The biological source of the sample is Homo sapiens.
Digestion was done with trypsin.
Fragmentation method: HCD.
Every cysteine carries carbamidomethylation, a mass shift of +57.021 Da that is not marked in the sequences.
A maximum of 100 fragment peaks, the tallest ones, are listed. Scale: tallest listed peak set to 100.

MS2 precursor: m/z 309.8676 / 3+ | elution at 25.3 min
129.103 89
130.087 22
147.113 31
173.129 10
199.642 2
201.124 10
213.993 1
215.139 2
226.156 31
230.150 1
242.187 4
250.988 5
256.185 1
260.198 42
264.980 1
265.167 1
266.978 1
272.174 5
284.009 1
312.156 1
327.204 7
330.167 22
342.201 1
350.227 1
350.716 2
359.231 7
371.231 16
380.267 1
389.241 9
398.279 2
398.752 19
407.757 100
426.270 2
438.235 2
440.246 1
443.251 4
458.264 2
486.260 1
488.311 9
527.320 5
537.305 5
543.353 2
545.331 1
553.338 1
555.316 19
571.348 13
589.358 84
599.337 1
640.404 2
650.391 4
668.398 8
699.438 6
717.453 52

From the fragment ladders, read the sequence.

The precursor m/z of 309.8676 at charge 3+ translates to a neutral mass of 926.581 Da.

y ions: C-terminus first, starting mass water plus a proton (19.018):
y1 147.113: +128.095 = K
y2 260.198: +113.085 = L/I
y3 389.241: +129.043 = E
y4 488.311: +99.070 = V
y5 589.358: +101.047 = T
y6 717.453: +128.095 = K
From the final y ion to the full peptide (MH+): 210.14 = a gap (could be L/I + P, in either order)

These singly charged ions give only part of the sequence: {210.14}KTVELK. Mass does not tell L from I, so L stands for either.

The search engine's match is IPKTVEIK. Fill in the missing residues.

IP weighs 210.137, for the gap of 210.14.
Peptide mass: 926.580 Da (calculated).

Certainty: near certain
Peak labels:
ion	m/z
y1	147.113
y2	260.198
y3	389.241
y4	488.311
y5	589.358
y6	717.453
y6^2	359.231
y7^2	407.757
y7^3	272.174
b6	668.398
y1-H2O	129.103
y1-NH3	130.087
y2-H2O	242.187
y3-H2O	371.231
y5-H2O	571.348
y6-H2O	699.438
y6-H2O^2	350.227
y6-NH3^2	350.716
y7-H2O^2	398.752
b6-H2O	650.391
a6	640.404
int. TV-CO	173.129
int. TV	201.124
int. PK	226.156
int. KT	230.150
int. TVE-H2O	312.156
int. PKT	327.204
int. TVE	330.167
int. VEI	342.201
int. PKTV	426.270
int. TVEI	443.251
int. KTVE	458.264
int. PKTVE	555.316